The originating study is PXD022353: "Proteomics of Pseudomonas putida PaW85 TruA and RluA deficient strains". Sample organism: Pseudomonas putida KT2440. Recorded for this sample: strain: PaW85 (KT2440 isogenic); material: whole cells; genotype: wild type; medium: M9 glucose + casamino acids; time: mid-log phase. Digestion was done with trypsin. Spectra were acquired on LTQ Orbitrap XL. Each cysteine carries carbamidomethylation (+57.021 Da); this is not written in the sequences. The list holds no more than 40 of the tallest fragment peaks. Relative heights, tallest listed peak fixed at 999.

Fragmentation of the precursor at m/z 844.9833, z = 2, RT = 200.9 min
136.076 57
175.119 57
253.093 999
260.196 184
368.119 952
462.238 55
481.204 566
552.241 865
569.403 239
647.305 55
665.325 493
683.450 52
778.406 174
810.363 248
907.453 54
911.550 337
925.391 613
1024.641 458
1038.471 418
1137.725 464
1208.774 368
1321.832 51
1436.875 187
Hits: {"DHDLALLEVNPLVIK": 0.99}
Modified residues: none
Theoretical neutral mass: 1687.9509 Da
Share of listed intensity explained: 81%
Cleavages seen: 10 of 14
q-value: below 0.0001
Protein match: Succinate--CoA ligase [ADP-forming] subunit beta (sucC, Q88FB2)
Location: 190-204
Species: Pseudomonas putida
Order not fixed by the main ion series: D1-H2, P11-V13, I14-K15
Peak assignments:
253.093: b2
260.196: y2
368.119: b3
481.204: b4
552.241: b5
569.403: y5
665.325: b6
683.450: y6
778.406: b7
907.453: b8
911.550: y8
1024.641: y9
1137.725: y10
1208.774: y11
1321.832: y12
1436.875: y13